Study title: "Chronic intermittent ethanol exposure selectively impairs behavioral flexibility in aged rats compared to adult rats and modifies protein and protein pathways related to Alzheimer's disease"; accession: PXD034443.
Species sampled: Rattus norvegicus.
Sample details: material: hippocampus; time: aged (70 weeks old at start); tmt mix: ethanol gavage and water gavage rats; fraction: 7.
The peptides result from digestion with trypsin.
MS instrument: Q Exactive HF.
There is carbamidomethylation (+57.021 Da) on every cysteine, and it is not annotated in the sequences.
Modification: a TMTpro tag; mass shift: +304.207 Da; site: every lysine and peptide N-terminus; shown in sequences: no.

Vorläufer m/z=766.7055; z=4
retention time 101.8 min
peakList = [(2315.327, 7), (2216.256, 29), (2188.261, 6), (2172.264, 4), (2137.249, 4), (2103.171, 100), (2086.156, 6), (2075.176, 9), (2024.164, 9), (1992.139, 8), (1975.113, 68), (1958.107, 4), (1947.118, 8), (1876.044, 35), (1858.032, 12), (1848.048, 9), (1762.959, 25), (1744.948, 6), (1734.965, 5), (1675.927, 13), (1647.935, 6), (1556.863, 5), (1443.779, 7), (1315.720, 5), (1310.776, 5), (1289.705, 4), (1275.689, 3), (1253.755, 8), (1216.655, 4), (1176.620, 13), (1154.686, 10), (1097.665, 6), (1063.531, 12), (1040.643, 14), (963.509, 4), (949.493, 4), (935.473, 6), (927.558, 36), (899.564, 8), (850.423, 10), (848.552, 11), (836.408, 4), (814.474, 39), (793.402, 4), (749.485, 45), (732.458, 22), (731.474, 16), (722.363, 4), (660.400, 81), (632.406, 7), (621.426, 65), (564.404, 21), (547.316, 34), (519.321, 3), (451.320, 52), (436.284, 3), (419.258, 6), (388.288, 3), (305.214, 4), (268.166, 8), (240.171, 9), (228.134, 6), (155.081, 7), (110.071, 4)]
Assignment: NQLPGILGGVGPMHSLVQLVQGLK
How sure: very strong, 99%
Close rivals: none
Modified residues: only the fixed ones | Elemental formula: C126[13C]14H237N33[15N]4O36S | Theoretical neutral mass: 3062.7924 Da | Mass error: +0.2 ppm | Explained intensity: 88% | Cleavages seen: 20 of 23 | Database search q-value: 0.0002 | Order taken from the database: P4-G5, P12-H14
Peak labels:
b18 2103.171
b3 660.400
b17 1975.113
y3 621.426
y1 451.320
y4 749.485
b5 814.474
b6 927.558
b16 1876.044
b2 547.316
b19 2216.256
b15 1762.959
y4-NH3 732.458
y2 564.404
y4-H2O 731.474
b7 1040.643
b14 1675.927
b16-H2O 1858.032
y5 848.552
b9 1154.686
a18 2075.176
a16 1848.048
y17 2024.164
a6 899.564
internal LPG 268.166
a17 1947.118
b10 1253.755
internal PG 155.081
b20 2315.327
a3 632.406
b18-NH3 2086.156
b8 1097.665
internal VQ 228.134
a19 2188.261
b15-H2O 1744.948
b1 419.258
a14 1647.935
a15 1734.965
b11 1310.776
intact tag 305.214
y18 2137.249
Imm-H 110.071
a2 519.321